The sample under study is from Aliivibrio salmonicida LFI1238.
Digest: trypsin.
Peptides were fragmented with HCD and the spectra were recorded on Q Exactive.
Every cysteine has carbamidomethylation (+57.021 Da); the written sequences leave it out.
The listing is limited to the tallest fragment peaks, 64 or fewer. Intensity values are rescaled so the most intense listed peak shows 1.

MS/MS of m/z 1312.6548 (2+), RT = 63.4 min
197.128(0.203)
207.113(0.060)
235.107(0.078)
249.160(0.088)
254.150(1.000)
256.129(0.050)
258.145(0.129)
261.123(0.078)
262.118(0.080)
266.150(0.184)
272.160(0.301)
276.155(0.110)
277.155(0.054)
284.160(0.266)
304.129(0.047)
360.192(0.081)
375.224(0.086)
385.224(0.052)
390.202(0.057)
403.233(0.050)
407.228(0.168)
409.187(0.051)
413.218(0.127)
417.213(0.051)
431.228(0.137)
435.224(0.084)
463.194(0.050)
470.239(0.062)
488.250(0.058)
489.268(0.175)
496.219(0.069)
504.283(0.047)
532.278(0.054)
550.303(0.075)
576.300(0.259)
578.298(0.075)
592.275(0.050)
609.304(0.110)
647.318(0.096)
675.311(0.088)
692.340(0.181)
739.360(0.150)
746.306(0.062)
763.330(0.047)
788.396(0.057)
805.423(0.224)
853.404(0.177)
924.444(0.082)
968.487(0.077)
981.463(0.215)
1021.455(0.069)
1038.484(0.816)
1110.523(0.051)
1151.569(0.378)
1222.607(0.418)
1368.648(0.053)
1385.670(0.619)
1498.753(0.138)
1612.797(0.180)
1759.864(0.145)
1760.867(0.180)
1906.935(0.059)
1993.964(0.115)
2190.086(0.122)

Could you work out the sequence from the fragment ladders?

Precursor m/z 1312.6548 at 2+ works out to 2623.295 Da neutral mass.

y ladder, starting at 19.018 for water plus a proton, read from the C-terminus:
y2 276.155: +257.137 = a gap that fits E + K, or R + T (order open)
y3 375.224: +99.069 = V
y4 489.268: +114.044 = N
y5 576.300: +87.032 = S
y6 739.360: +163.060 = Y
y7 853.404: +114.044 = N
y8 924.444: +71.040 = A
y9 981.463: +57.019 = G
y10 1038.484: +57.021 = G
y11 1151.569: +113.085 = L/I
y12 1222.607: +71.038 = A
y13 1385.670: +163.063 = Y
y14 1498.753: +113.083 = L/I
y15 1612.797: +114.044 = N
y16 1759.864: +147.067 = F
y17 1906.935: +147.071 = F
y18 1993.964: +87.029 = S
y20 2190.086: +196.122 = a gap that fits P + V (order open)
From the end of the y ladder to the whole peptide (MH+): 434.22 = a gap (residues unknown)

From a start of one proton (1.007), the b ions read from the N-terminal end:
b 272.160: +271.153 = a gap (residues unknown)
b 435.224: +163.064 = Y
b 532.278: +97.054 = P

b 532.278 plus y 1993.964 differs from the neutral mass plus two protons by 99.07 = V

Putting the steps together: [gap 271.153]YPVSFFNLYALGGANYSNV[gap 257.137]. This is not a full sequence. L = Leu or Ile.

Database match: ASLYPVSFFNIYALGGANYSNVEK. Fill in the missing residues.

ASL weighs 271.153, for the gap of 271.153.
EK weighs 257.138, for the gap of 257.137.
Its calculated mass is 2623.296 Da, and the precursor gives 2623.295.

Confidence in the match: 0.99
Matched peaks:
y2: 276.16
y3: 375.22
y4: 489.27
y5: 576.30
y6: 739.36
y7: 853.40
y8: 924.44
y9: 981.46
y10: 1038.48
y11: 1151.57
y12: 1222.61
y13: 1385.67
y14: 1498.75
y15: 1612.80
y16: 1759.86
y17: 1906.94
y18: 1993.96
y20: 2190.09
b3: 272.16
b4: 435.22
b5: 532.28
y2-H2O: 258.15
y10-NH3: 1021.46
y13-NH3: 1368.65
b3-H2O: 254.15
b4-H2O: 417.21
a4: 407.23
a5: 504.28
internal-PV: 197.13
internal-SF-CO: 207.11
internal-SF: 235.11
internal-LY-CO: 249.16
internal-YP: 261.12
internal-FN: 262.12
internal-PVS-H2O: 266.15
internal-LY: 277.16
internal-PVS: 284.16
internal-YPV: 360.19
internal-FFN: 409.19
internal-PVSF: 431.23
internal-SFFN: 496.22
internal-PVSFF: 578.30
internal-PVSFFN: 692.34
y16 isotope: 1760.87